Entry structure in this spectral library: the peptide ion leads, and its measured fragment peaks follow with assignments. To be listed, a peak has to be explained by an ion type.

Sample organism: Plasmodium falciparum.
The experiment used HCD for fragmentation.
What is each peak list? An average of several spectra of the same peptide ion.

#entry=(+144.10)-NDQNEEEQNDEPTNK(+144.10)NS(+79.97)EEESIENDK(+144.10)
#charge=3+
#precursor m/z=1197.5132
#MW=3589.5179
m/e|INTENSITY|label
145.107|222|tag ion
227.103|47|internal EP
244.093|90|internal DQ
245.078|68|internal DE
259.151|169|b1
291.215|999|y1
374.179|405|b2
406.241|180|y2
520.286|243|y3
616.281|212|b4
631.317|47|y4-H2O
649.330|275|y4
699.393|51|internal PTNK(+144.10)N
745.325|346|b5
762.414|85|y5
849.446|173|y6
874.368|272|b6
903.438|122|y13-H3PO4^2
978.482|104|y7
1002.497|302|y15-H3PO4^2
1003.391|175|b7
1067.015|112|y16-H3PO4^2
1107.520|102|y8
1164.522|77|y17-H2O^2
1164.860|288|parent-H3PO4^3
1228.477|107|b9-NH3
1236.561|121|y9
1305.587|132|y10-H3PO4
1343.513|49|b10-NH3
1360.536|175|b10
1489.576|114|b11
//
Estimated confidence: probable
Other contenders: (+144.10)-NDQNEEEQNDEPT(+79.97)NK(+144.10)NSEEESIENDK(+144.10) [unlikely]

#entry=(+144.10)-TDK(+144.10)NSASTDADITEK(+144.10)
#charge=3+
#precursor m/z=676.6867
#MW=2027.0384
m/e|INTENSITY|label
145.109|81|tag ion
217.082|18|internal TD
218.161|23|a1
246.157|30|b1
291.215|445|y1
361.184|188|b2
374.214|92|b4^2
402.247|188|y2-H2O
408.726|123|b5-H2O^2
417.732|171|b5^2
420.257|233|y2
444.245|152|b6-H2O^2
453.250|187|b6^2
487.760|138|b7-H2O^2
496.766|190|b7^2
521.305|999|y3
547.288|36|b8^2
595.797|89|b9-H2O^2
596.296|110|b9-NH3^2
604.802|863|b9^2
633.382|65|b3
634.390|480|y4
640.320|160|b10^2
670.684|157|parent-H2O^3
688.831|65|b11-H2O^2
689.326|69|b11-NH3^2
697.834|567|b11^2
747.421|40|b4
749.417|289|y5
754.377|68|b12^2
795.896|33|b13-H2O^2
816.446|20|b5-H2O
820.454|246|y6
887.481|21|b6-H2O
891.954|36|y14^2
905.489|90|b6
935.480|112|y7
1036.532|38|y8
//
Estimated confidence: confident

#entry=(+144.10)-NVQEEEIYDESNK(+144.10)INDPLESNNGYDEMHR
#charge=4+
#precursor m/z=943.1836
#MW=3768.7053
m/e|INTENSITY|label
110.072|644|imm. H
136.076|981|imm. Y
145.108|479|tag ion
172.072|125|internal NG
175.120|587|y1
183.150|266|internal PL-CO
184.072|193|internal SN-H2O
200.141|121|internal VQ-CO
202.083|183|internal SN
211.145|150|internal PL
213.088|97|internal DP
228.135|225|internal VQ
229.094|329|internal NN
230.078|206|internal ND
241.083|180|internal EE-H2O
245.079|118|internal DE
259.093|163|internal EE
259.153|351|b1
279.098|129|internal YD
312.179|199|y2
358.222|317|b2
443.220|221|y3
486.282|505|b3
572.264|486|y4
615.322|406|b4
687.292|293|y5
744.369|445|b5
850.353|99|y6
873.411|999|b6
907.374|304|y7
933.958|105|b13^2
934.460|148|b13^2+i
986.495|321|b7
1021.417|151|y8
1105.034|157|b16^2
1105.535|233|b16^2+i
1222.495|195|y10
1351.530|99|y11
//
Estimated confidence: confident

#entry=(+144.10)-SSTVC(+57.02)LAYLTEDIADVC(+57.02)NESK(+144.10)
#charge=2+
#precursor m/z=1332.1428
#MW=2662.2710
m/e|INTENSITY|label
136.076|395|imm. Y
145.109|228|tag ion
189.087|115|internal ST
201.124|114|internal TV
232.143|168|b1
291.216|999|y1
378.249|177|y2
402.213|204|b3-H2O
420.225|402|b3
491.298|157|a4
501.281|168|b4-H2O
519.289|236|b4
679.321|571|b5
781.369|232|y5
792.404|385|b6
863.443|647|b7
880.431|163|y6
//
Estimated confidence: confident

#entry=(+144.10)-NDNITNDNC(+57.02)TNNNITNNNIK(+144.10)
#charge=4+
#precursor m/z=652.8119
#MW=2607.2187
m/e|INTENSITY|label
133.044|86|imm. C(cam)
145.109|128|tag ion
198.088|52|internal TN-H2O
200.141|89|internal NI-CO
202.083|53|internal DN-CO
216.099|165|internal TN
228.136|62|internal NI
229.094|293|internal NN
230.079|173|internal DN
259.153|80|b1
291.217|999|y1
313.116|47|internal TND-H2O
331.127|54|internal TND
343.138|89|internal NNN
344.122|56|internal NDN
374.181|175|b2
404.302|344|y2
444.186|69|internal TNNN
460.230|42|a3
488.225|816|b3
501.319|53|y3-NH3
518.345|179|y3
573.315|184|a4
601.310|630|b4
615.364|62|y4-NH3
632.389|171|y4
684.347|152|b5-H2O
729.407|98|y5-NH3
746.433|175|y5
816.404|79|b6
830.456|166|y6-NH3
847.481|318|y6
931.429|105|b7
1045.469|52|b8
//
Estimated confidence: confident

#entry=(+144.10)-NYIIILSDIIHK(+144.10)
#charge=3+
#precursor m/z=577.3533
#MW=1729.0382
m/e|INTENSITY|label
110.071|244|imm. H
136.076|57|imm. Y
145.108|151|tag ion
291.215|999|y1
410.264|171|y2-H2O
422.216|162|b2
428.274|873|y2
507.306|141|a3
535.299|470|b3
541.358|161|y3
648.384|310|b4
761.471|102|b5
856.505|57|y6
//
Estimated confidence: confident